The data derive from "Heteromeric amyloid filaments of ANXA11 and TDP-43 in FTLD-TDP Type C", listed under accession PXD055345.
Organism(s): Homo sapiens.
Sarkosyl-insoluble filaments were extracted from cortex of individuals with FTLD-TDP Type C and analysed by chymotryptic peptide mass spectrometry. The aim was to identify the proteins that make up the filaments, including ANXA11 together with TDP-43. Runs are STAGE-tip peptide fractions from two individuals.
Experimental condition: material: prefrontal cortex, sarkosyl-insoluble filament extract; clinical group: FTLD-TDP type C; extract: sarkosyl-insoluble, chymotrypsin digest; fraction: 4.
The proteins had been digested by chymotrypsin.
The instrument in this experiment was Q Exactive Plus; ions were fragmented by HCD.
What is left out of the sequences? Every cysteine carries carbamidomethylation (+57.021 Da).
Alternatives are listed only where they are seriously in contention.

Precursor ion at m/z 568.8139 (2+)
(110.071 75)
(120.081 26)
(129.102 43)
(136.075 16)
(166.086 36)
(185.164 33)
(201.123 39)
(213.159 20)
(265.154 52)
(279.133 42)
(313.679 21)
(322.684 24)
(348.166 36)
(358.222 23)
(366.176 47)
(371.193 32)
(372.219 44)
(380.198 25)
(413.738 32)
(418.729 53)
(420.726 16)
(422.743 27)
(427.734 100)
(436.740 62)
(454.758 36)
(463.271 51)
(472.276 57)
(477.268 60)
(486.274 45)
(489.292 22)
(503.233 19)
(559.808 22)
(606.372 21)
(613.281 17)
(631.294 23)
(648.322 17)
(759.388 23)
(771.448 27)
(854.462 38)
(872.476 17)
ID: EVHHQKLVF [99%]
Calculated monoisotopic mass: 1135.6138 Da; Error: -0.5 ppm; Cleavages seen: 7 of 8; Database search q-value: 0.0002; Species: Homo sapiens; Precursor neutral mass: 1135.613 Da; Residues whose order the peaks leave open: E1-V2
Marked peaks: 110.07 -> imm H, 120.08 -> imm F, 166.09 -> y1, 185.16 -> int. LV-28, 201.12 -> a2, 213.16 -> int. LV, 265.15 -> y2, 348.17 -> b3-18, 366.18 -> b3, 371.19 -> b6-18(2+), 380.20 -> b6(2+), 427.73 -> b7-18(2+), 436.74 -> b7(2+), 454.76 -> y7(2+), 477.27 -> b8-18(2+), 486.27 -> b8(2+), 503.23 -> b4, 559.81 -> precursor-18(2+), 613.28 -> b5-18, 631.29 -> b5, 759.39 -> b6, 771.45 -> y6, 854.46 -> b7-18, 872.48 -> b7